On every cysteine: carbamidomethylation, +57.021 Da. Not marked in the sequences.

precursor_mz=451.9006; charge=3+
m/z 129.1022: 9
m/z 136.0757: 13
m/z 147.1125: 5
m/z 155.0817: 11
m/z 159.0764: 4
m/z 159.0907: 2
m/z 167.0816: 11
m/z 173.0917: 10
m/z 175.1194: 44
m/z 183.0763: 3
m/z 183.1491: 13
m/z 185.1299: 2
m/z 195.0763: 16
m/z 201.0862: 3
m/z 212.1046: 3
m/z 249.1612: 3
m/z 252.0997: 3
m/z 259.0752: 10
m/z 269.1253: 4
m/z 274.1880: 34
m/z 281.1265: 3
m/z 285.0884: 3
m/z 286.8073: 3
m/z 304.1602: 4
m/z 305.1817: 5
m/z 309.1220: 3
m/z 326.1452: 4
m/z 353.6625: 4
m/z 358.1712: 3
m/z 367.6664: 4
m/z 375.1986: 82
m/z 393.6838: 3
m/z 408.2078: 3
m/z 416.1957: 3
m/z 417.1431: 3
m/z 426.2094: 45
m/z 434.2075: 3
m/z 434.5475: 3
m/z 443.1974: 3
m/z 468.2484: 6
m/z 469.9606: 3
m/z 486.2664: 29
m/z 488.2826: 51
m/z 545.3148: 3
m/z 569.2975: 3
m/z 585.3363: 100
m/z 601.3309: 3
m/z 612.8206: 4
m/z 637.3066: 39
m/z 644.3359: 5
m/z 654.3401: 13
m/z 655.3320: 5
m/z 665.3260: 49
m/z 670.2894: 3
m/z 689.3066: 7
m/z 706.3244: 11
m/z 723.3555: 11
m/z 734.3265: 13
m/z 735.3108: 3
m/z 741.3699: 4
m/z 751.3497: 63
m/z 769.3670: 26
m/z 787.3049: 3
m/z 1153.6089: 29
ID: EASRPNNPIAER
Confidence: very strong, 99%
Mods: none; Theoretical neutral mass: 1352.6797 Da; Error: +0.2 ppm; Explained intensity: 60%; Cleavages seen: 7 of 11; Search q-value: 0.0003; Observed mass: 1352.680 Da; Order taken from the database: S3-N7
Labelled peaks:
| m/z | ion |
|---|---|
| 159.0764 | int(AS) |
| 173.0917 | a2 |
| 175.1194 | y1 |
| 183.0763 | b2-H2O |
| 185.1299 | int(IA) |
| 201.0862 | b2 |
| 212.1046 | int(PN) |
| 304.1602 | y2 |
| 326.1452 | int(PNN) |
| 358.1712 | y3-NH3 |
| 375.1986 | y3 |
| 426.2094 | b4-H2O |
| 488.2826 | y4 |
| 585.3363 | y5 |
| 612.8206 | y11++ |
| 637.3066 | b6-H2O |
| 751.3497 | b7-H2O |
| 769.3670 | b7 |
| 1153.6089 | y10 |

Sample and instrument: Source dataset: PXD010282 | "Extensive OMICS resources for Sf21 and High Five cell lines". Organisms in this study: Spodoptera frugiperda and Trichoplusia ni. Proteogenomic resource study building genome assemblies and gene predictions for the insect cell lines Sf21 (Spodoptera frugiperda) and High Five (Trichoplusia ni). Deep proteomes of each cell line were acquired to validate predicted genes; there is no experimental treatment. Sample details: strain: High Five; material: cells; extract: tryptic peptides, high pH reversed-phase prefractionated; method: MaxQuant Andromeda peak list, HCD FTMS. Proteins were proteolysed with trypsin. Charge deconvolution was applied to those fragments whose charge was readable.